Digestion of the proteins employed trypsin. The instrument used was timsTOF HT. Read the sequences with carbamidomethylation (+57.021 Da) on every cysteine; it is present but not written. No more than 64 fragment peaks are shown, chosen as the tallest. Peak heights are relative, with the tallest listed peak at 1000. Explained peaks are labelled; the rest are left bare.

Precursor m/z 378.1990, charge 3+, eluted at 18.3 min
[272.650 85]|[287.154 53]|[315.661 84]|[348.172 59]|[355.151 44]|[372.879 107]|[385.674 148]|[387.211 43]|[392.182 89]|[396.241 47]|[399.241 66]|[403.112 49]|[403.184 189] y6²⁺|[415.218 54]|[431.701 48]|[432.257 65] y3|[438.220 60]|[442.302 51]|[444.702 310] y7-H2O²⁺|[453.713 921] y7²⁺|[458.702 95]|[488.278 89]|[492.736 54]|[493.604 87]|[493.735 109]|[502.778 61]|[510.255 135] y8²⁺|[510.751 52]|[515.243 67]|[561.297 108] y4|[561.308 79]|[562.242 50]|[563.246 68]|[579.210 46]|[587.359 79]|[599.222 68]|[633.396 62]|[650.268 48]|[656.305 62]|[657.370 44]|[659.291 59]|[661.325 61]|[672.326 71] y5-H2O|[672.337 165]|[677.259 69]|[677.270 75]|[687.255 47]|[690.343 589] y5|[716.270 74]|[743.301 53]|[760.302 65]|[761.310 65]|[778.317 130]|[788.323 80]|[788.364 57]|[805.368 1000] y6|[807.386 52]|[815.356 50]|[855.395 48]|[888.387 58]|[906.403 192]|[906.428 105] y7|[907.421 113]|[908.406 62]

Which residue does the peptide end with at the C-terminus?
K (lysine).

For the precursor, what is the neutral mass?
The expression (m/z − 1.00728) × 3 evaluates to 1131.575 Da.

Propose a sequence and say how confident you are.
1. LLTDEEREK, near certain, 99%